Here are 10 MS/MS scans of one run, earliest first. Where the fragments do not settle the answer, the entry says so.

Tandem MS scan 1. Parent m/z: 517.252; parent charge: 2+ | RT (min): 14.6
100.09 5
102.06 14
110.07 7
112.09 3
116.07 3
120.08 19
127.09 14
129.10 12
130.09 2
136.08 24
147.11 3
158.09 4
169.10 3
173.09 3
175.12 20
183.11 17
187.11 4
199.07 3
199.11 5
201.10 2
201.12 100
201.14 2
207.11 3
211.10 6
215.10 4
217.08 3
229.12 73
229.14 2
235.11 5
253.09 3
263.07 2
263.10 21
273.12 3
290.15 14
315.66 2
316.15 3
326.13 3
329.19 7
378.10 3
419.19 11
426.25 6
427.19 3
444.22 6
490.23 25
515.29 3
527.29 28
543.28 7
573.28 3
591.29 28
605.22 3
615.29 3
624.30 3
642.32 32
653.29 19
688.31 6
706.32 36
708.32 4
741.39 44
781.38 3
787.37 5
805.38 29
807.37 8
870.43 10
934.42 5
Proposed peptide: VEVDTARPM(ox), 0.99
Peak annotations: a2 = 201.12, b2 = 229.12, y7-CH4SO = 741.39, y6 = 706.32, y6-CH4SO = 642.32, y7 = 805.38, y5 = 591.29, y5-CH4SO = 527.29, y2 = 263.10, imm(E) = 102.06, y8-CH4SO = 870.43, int(TAR) = 329.19, y4-CH4SO = 426.25, y6-H2O = 688.31, int(DTAR) = 444.22, b2-H2O = 211.10, y8 = 934.42, y2-CH4SO = 199.11, y7-H2O = 787.37, int(VD) = 215.10, int(VD-CO) = 187.11, y5-H2O = 573.28, int(DT-H2O) = 199.07, int(VDT) = 316.15, int(TA) = 173.09, int(DT) = 217.08, b6 = 615.29, imm(R-NH3) = 112.09

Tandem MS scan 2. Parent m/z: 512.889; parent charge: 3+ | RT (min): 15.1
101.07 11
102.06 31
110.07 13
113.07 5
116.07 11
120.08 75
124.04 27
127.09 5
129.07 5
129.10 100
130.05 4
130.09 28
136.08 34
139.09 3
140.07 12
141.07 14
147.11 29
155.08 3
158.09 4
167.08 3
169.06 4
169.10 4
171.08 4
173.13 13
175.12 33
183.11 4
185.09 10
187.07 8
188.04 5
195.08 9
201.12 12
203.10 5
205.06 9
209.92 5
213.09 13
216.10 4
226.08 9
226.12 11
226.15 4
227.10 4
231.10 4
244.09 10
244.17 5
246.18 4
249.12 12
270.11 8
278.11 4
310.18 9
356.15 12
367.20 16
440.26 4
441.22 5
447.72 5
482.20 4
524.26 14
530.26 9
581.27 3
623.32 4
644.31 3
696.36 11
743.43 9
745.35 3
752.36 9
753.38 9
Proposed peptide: ETTENESTNYGYK with an M+1 precursor, 0.98
Peak annotations: y1-H2O = 129.10, imm(Y) = 136.08, a1 = 102.06, y1 = 147.11, y1-NH3 = 130.09, y3 = 367.20, b2-H2O = 213.09, y4 = 530.26, y2 = 310.18, a2 = 203.10, b2 = 231.10, y6 = 745.35, y5 = 644.31

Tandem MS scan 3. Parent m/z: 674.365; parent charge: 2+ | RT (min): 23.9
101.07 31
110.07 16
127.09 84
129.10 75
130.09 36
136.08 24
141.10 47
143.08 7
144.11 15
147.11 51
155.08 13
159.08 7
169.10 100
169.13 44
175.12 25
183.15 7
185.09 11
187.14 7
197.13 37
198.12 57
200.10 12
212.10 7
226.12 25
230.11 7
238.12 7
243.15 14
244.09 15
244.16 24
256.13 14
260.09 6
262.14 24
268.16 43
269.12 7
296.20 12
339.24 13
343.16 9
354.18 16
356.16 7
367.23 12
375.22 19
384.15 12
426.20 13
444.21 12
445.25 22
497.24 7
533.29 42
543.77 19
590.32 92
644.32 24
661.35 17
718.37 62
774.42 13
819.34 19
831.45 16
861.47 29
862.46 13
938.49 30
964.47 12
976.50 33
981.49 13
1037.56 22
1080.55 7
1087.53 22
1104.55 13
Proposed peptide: APVVGYK(carb)PSSATK, 0.40
Peak annotations: b2 = 169.10, y6 = 590.32, y1-H2O = 129.10, y1 = 147.11, a2 = 141.10, b3 = 268.16, y1-NH3 = 130.09, imm(Y) = 136.08, a4 = 339.24, y9 = 981.49, y9-NH3 = 964.47, b4 = 367.23, int(PSSAT) = 444.21, int(PVV) = 296.20, int(PSSA) = 343.16

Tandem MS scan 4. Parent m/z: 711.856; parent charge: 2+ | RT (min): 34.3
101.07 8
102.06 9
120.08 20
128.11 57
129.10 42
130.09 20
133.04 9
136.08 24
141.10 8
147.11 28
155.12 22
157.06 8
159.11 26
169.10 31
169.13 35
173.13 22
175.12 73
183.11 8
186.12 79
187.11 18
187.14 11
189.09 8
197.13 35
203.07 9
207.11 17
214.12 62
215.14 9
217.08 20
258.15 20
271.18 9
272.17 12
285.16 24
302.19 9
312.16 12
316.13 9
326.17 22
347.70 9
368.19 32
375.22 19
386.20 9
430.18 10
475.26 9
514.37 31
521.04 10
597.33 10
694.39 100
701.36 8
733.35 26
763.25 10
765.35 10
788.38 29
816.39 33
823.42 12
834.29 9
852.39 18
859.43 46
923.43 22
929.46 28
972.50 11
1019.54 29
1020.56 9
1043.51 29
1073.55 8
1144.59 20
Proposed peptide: NVATIASGSIEM(ox)GR with an M+1 precursor, 0.99
Peak annotations: a2 = 186.12, y1 = 175.12, b2 = 214.12, y9-CH4SO = 859.43, b4-H2O = 368.19, y8-CH4SO = 788.38, b3 = 285.16, y9 = 923.43, int(GSI) = 258.15, y12-CH4SO = 1144.59, y8 = 852.39, y7 = 765.35, imm(E) = 102.06, b4 = 386.20, y7-CH4SO = 701.36, y11-CH4SO = 1073.55

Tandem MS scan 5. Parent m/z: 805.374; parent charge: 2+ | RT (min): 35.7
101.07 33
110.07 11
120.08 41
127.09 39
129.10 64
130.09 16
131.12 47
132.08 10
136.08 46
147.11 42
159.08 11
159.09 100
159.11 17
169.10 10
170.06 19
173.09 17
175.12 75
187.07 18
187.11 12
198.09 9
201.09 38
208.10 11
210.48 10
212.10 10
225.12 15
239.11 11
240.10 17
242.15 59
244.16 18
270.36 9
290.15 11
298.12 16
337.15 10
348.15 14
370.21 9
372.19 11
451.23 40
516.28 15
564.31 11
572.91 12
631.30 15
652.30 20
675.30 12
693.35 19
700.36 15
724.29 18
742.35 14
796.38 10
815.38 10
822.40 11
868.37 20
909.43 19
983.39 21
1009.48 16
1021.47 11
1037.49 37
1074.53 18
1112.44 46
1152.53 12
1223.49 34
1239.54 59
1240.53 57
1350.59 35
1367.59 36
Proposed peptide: LQQSDQSEEIFER with an M+1 precursor, 0.90
Peak annotations: y1 = 175.12, b2 = 242.15, y10 = 1239.54, imm(F) = 120.08, y3 = 451.23, y8 = 1037.49, y11 = 1367.59, y11-NH3 = 1350.59, imm(Q) = 101.07, y5 = 693.35, y7 = 909.43, b2-NH3 = 225.12, y9 = 1152.53, y11-H2O²⁺ = 675.30, y4 = 564.31, y6 = 822.40, prec-NH3²⁺ = 796.38, b3 = 370.21

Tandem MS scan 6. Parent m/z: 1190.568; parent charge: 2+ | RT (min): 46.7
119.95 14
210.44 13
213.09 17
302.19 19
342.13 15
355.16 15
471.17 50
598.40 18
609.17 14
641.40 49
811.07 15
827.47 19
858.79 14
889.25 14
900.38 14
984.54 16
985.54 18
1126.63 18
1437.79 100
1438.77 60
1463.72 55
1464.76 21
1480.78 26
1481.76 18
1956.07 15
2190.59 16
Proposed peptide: LSDNPDEEPEQVAEGEPVK(carb)VR, 0.30
Peak annotations: y13-NH3 = 1463.72, int(PDEE) = 471.17, y5 = 641.40, y13 = 1480.78, y7 = 827.47, y10 = 1126.63, int(PDE) = 342.13, int(PEQ) = 355.16, b8 = 900.38

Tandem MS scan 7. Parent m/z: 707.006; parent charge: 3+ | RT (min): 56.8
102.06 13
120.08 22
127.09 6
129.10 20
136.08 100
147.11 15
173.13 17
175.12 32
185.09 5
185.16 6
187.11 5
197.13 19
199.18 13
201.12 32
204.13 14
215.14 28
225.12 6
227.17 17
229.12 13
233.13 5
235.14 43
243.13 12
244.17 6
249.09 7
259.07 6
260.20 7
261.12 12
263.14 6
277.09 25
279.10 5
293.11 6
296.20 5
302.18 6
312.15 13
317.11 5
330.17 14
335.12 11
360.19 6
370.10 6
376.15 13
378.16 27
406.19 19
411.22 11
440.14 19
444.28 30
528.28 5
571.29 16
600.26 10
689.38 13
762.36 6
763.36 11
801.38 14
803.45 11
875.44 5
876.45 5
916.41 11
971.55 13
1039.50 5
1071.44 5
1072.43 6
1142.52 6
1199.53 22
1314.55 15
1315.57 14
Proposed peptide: VYDITVLDGPEDTEGTTHR with an M+1 precursor, 0.99
Peak annotations: imm(Y) = 136.08, a2 = 235.14, y1 = 175.12, b3 = 378.16, y11 = 1199.53, y5 = 571.29, y12 = 1314.55, y7 = 801.38, int(DIT) = 330.17, imm(E) = 102.06, int(DIT-H2O) = 312.15, y8 = 916.41, y11²⁺ = 600.26, y10 = 1142.52, b2 = 263.14

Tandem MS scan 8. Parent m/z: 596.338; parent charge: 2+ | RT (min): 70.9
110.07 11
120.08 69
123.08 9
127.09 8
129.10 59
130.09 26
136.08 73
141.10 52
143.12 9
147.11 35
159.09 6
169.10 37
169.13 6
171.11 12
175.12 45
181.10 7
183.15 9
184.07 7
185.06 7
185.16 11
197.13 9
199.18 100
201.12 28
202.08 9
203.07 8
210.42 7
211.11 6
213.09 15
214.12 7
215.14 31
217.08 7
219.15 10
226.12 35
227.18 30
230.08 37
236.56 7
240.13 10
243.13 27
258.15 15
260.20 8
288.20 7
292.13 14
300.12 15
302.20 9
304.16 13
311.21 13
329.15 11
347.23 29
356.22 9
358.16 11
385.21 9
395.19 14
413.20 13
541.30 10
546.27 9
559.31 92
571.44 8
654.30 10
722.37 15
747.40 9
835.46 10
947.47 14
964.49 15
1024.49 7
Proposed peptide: LLELYPDSLK with an M+1 precursor, 0.99
Peak annotations: a2 = 199.18, y5 = 559.31, imm(Y) = 136.08, y1-H2O = 129.10, y1 = 147.11, b2 = 227.18, y3 = 347.23, y1-NH3 = 130.09, int(PDS) = 300.12, y6 = 722.37, y8 = 964.49, y8-NH3 = 947.47, int(PDSL) = 413.20, y7 = 835.46, y5-H2O = 541.30, b3 = 356.22, y2 = 260.20

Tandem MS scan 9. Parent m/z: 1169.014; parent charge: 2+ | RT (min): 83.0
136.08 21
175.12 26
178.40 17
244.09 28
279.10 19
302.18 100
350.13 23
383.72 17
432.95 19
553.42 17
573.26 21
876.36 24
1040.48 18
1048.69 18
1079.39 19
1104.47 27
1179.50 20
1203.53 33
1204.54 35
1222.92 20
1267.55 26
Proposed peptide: DYADQLYTVYLDNPNDM(ox)GGR with an M+1 precursor, 0.90
Peak annotations: y10 = 1104.47, y1 = 175.12, y11 = 1267.55, y8 = 876.36, b3 = 350.13, imm(Y) = 136.08, b2 = 279.10, y10-CH4SO = 1040.48

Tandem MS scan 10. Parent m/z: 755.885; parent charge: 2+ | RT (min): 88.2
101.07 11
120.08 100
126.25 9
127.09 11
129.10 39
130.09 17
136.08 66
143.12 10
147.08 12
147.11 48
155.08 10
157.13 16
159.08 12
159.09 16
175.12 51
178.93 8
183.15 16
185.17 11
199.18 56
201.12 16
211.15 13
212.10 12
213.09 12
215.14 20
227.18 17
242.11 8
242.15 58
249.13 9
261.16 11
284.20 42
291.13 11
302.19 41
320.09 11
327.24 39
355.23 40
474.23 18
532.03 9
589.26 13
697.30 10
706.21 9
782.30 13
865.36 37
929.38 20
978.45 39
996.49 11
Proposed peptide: ILGAILFEDTM(ox)DR with an M+1 precursor, 0.99
Peak annotations: imm(F) = 120.08, int(LGA) = 242.15, a2 = 199.18, y1 = 175.12, b3 = 284.20, b4 = 355.23, a4 = 327.24, y8-CH4SO = 978.45, y7-CH4SO = 865.36, y7 = 929.38, y4-CH4SO = 474.23, b2 = 227.18, y5-CH4SO = 589.26, y6 = 782.30

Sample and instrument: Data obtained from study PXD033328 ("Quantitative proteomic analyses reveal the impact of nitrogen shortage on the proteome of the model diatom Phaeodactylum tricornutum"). The sample material stems from Phaeodactylum tricornutum. Conditions of this sample: strain: Pt1 CCMP2561; material: cells; time: 7 days. Digestion was done with trypsin. Acquisition details: instrument Q Exactive HF, fragmentation HCD.